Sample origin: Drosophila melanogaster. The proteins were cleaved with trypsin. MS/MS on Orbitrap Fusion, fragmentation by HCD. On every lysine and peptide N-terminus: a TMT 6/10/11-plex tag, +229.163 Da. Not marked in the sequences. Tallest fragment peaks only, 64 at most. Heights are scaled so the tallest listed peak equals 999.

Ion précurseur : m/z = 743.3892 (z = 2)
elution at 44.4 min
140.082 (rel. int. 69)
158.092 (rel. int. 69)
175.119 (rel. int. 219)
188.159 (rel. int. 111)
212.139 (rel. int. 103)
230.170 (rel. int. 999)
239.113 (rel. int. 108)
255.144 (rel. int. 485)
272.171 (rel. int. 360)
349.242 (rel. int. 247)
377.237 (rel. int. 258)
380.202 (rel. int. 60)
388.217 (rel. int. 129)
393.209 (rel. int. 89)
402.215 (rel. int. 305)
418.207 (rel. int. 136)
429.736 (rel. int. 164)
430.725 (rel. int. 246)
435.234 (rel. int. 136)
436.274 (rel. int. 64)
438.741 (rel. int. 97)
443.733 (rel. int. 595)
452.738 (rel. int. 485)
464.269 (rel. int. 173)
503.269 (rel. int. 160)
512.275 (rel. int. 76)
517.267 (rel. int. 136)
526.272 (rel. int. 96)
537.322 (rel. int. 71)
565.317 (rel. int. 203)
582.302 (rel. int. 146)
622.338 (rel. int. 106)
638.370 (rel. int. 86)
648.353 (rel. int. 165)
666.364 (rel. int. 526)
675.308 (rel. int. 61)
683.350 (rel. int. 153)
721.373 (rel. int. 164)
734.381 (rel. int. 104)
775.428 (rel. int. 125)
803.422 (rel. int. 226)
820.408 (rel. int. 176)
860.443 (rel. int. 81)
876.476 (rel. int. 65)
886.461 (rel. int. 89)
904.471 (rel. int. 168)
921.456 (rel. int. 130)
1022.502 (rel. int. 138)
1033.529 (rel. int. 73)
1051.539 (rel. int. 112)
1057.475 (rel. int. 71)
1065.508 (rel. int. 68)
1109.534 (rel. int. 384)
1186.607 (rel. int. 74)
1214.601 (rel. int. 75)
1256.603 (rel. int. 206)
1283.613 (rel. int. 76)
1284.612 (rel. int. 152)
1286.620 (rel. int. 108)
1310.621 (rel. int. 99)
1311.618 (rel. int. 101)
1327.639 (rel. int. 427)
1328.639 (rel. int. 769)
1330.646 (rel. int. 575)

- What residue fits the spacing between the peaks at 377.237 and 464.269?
  The observed gap, 87.032, agrees with the residue mass of serine (S), 87.032.

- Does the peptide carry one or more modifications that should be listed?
  Negative.

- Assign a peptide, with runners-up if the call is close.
  - FSTTHTFYPR (confidence 99%)

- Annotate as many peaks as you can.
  [(230.170, "intact tag"), (443.733, "b6-H2O^2+"), (666.364, "b4"), (255.144, "y2-NH3"), (452.738, "b6^2+"), (1109.534, "y9"), (272.171, "y2"), (402.215, "b5^2+"), (377.237, "b1"), (349.242, "a1"), (803.422, "b5"), (175.119, "y1"), (565.317, "b3"), (820.408, "y6"), (464.269, "b2"), (904.471, "b6"), (648.353, "b4-H2O"), (683.350, "y5"), (582.302, "y4"), (1022.502, "y8"), (418.207, "y3-NH3"), (517.267, "b7-H2O^2+"), (435.234, "y3"), (921.456, "y7"), (775.428, "a5"), (1051.539, "b7"), (239.113, "internal-TH"), (734.381, "parent-H2O^2+"), (526.272, "b7^2+"), (393.209, "b5-H2O^2+"), (886.461, "b6-H2O"), (638.370, "a4"), (1214.601, "b8"), (1186.607, "a8"), (1033.529, "b7-H2O"), (537.322, "a3"), (158.092, "y1-NH3"), (876.476, "a6"), (436.274, "a2")]

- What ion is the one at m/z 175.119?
  The identity of the m/z 175.119 peak is y1: the last residue (R), charge 1+.

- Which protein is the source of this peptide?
  FI20020p1 (Nt5c, A1Z7V9), residues 526 to 535 (other genes whose proteins hold it: 2).

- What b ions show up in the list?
  b1, b2, b3, b4, b5, b6, b7 and b8.